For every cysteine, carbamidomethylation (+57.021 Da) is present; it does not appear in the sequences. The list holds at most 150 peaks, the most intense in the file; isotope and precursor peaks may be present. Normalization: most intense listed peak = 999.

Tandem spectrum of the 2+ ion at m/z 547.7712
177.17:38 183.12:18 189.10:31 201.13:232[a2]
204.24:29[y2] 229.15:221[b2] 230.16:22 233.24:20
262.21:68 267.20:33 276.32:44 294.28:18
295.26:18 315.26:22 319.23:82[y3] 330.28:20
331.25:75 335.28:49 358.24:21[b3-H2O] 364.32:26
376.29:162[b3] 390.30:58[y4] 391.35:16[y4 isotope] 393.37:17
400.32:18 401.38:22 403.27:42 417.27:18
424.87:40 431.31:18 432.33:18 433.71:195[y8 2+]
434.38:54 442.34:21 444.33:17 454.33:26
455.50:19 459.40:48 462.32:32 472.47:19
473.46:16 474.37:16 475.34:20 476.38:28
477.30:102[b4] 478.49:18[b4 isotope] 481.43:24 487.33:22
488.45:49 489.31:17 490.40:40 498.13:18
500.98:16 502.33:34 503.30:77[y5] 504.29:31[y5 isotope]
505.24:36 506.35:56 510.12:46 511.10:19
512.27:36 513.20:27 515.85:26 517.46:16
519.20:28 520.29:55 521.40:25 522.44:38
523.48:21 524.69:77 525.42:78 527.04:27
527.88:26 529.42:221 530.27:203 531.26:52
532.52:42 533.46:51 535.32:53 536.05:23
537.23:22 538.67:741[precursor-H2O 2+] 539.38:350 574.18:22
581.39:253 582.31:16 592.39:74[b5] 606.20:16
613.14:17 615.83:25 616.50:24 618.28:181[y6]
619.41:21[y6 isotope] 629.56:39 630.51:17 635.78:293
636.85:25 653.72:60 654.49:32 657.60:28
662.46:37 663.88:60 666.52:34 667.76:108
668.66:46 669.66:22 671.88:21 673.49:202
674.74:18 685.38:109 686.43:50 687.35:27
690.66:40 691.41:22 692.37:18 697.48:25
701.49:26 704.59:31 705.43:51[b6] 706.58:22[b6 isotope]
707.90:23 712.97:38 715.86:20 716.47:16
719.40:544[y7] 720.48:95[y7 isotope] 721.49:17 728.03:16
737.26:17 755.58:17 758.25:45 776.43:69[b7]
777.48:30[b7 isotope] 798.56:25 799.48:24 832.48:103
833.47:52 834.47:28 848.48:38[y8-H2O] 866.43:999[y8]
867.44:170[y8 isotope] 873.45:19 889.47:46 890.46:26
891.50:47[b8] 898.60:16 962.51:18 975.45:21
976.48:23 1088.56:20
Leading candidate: DLFTDLADGK, confident
Mods: none | Formula: C48H75N11O18 | Mass error: -1.2 ppm | Intensity explained: 45% | Cleavages seen: 7 of 9 | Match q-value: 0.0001 | Protein: Spectrin beta chain, brain 4 (A0A8W8I7X5) | Location: 43-52 | Neutral mass: 1093.528 Da | Order not shown by the fragments: D1-L2, G9-K10

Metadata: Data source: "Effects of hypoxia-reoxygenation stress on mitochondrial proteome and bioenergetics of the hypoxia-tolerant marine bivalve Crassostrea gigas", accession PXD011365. Species sampled: Magallana gigas. The sample: material: gill mitochondria; extract: phosphoprotein-enriched mitochondrial proteins. Proteolysis: trypsin. Precursor fragmentation: CID. Expect fragment mass errors of up to 0.5 m/z.